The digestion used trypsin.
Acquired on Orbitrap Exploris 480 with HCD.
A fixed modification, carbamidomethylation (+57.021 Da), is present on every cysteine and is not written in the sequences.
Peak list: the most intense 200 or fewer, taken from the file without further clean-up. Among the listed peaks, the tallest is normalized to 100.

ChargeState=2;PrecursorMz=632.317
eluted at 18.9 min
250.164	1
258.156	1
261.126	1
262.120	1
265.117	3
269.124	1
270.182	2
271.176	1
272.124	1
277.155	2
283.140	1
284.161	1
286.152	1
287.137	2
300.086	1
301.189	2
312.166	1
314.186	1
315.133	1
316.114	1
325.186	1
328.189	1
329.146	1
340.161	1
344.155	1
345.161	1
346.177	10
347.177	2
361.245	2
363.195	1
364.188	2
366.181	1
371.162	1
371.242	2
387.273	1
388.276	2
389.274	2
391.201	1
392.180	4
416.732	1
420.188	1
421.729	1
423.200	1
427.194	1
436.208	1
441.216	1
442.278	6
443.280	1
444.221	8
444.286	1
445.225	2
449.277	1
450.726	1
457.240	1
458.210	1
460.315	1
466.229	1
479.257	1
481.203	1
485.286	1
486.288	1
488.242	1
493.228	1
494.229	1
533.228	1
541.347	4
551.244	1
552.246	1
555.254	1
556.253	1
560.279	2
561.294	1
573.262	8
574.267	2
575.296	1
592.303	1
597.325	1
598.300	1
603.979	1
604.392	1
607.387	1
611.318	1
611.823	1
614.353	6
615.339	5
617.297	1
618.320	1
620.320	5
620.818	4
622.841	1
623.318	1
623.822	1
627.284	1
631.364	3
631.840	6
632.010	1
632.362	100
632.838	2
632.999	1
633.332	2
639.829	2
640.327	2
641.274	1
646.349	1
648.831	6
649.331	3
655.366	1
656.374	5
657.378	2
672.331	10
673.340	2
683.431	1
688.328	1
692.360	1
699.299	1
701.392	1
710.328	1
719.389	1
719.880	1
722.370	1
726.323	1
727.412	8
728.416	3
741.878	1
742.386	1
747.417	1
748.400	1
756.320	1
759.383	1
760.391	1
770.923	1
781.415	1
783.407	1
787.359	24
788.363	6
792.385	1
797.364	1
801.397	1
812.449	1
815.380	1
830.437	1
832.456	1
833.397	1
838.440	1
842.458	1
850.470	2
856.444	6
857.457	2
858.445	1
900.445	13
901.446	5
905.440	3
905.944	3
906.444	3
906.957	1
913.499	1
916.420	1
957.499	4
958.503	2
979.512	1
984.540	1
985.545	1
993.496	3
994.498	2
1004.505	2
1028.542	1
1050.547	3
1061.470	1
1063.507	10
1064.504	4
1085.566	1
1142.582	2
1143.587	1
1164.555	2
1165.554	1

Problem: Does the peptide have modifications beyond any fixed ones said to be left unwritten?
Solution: None.

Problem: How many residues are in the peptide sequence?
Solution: A total of 11 residues.

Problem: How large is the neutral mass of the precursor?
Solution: Mass (neutral) 1262.619 Da, computed as (m/z − 1.00728) × 2.

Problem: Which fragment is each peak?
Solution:
y4: 444.221
y5: 573.262
y5(2+): 287.137
y6: 672.331
y7: 787.359
y8: 900.445
y8(2+): 450.726
y9: 1063.507
y10: 1164.555
b3: 364.188
b5: 592.303
y4-17: 427.194
y5-18: 555.254
b3-18: 346.177
internal LDV: 328.189
internal YLD: 392.180
internal TYLD: 493.228
b3-18+i: 347.177
y4+i: 445.225
y5-18+i: 556.253
y5+i: 574.267
y6+i: 673.340
y7+i: 788.363
y8+i: 901.446
y9+i: 1064.504
y10+i: 1165.554

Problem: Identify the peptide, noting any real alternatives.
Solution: {"VTYLDVEPDGR": 0.99}

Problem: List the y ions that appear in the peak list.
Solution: y4, y5, y6, y7, y8, y9 and y10.

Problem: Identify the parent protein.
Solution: Cysteine desulfurase IscS (iscS, A0AAE6G317), residues 170 to 180.

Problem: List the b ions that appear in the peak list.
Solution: b3 and b5.

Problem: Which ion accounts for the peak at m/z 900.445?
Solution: That's y8 at m/z 900.445, in other words the last 8 residues (LDVEPDGR), charge 1+.